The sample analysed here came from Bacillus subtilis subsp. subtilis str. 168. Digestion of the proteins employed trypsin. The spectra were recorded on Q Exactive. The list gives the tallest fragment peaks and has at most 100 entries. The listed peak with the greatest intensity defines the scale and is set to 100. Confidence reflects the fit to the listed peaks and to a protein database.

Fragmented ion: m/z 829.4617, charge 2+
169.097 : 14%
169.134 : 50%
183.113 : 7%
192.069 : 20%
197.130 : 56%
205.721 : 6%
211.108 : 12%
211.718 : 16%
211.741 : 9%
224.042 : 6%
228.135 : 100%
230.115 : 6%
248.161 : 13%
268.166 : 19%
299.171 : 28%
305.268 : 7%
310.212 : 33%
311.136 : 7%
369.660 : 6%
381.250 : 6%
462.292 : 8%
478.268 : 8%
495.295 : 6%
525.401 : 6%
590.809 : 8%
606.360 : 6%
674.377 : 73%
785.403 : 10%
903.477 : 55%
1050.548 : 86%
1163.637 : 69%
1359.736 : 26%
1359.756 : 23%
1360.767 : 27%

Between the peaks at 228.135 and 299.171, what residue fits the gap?
The spacing comes out at 71.036. That corresponds to alanine (A), residue mass 71.037.

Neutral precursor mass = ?
Subtract 1.00728 from the m/z and multiply the result by 2: 1656.909 Da.

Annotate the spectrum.
y2 248.161 | y4 462.292 | y6 674.377 | y8 903.477 | y9 1050.548 | y10 1163.637 | y12 1359.756 | b2 228.135 | b3 299.171 | b5 495.295 | y7-NH3 785.403 | b2-NH3 211.108 | b5-NH3 478.268 | int. AP 169.097 | int. PV-CO 169.134 | int. PV 197.130 | int. TQ 230.115 | int. APV 268.166 | int. PVL 310.212 | int. APVL 381.250 | y12 isotope 1360.767

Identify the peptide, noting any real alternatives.
1. LNAPVLFTQPDTLTK	99%

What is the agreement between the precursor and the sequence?
Theoretical m/z = 829.4616, thus error = +0.1 ppm.

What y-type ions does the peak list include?
y2, y4, y6, y8, y9, y10 and y12.